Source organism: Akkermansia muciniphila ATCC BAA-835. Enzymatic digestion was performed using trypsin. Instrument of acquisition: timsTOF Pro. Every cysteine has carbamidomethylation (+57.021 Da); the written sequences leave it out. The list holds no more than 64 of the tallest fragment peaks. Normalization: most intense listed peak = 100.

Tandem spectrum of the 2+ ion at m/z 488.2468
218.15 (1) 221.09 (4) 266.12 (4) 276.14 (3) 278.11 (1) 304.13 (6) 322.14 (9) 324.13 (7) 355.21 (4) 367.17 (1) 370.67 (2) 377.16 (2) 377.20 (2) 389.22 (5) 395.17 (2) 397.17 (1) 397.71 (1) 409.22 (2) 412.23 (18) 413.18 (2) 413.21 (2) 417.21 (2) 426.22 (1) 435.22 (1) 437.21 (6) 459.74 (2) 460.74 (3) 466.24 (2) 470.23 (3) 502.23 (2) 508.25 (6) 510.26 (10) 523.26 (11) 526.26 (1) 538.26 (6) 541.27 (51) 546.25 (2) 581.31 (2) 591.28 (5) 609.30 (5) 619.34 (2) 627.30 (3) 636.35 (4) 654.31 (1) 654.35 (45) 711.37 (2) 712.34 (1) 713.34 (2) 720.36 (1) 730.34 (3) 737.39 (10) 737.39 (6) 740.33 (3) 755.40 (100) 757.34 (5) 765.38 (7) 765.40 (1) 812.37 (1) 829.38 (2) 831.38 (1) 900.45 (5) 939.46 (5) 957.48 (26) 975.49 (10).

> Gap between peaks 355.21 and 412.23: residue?
The difference is 57.02, which corresponds to glycine (G), residue mass 57.02.

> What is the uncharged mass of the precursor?
M = (m/z − 1.00728) × 2 = 974.479 Da.

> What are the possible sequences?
{"GYTLEGHAK": 0.99}

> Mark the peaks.
218.15 is y2; 221.09 is b2; 266.12 is internal GHA; 304.13 is b3-H2O; 322.14 is b3; 324.13 is internal EGH; 355.21 is y3; 370.67 is b7-H2O^2; 395.17 is internal EGHA; 412.23 is y4; 417.21 is b4-H2O; 435.22 is b4; 437.21 is internal LEGH; 459.74 is y8^2; 523.26 is y5-H2O; 541.27 is y5; 546.25 is b5-H2O; 636.35 is y6-H2O; 654.35 is y6; 737.39 is y7-H2O; 740.33 is b7-H2O; 755.40 is y7; 829.38 is b8; 900.45 is y8-H2O; 975.49 is precursor

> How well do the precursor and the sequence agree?
The expected m/z is 488.2483, making the error -3.2 ppm.

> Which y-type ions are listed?
y2, y3, y4, y5, y6, y7 and y8.

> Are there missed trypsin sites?
No missed sites.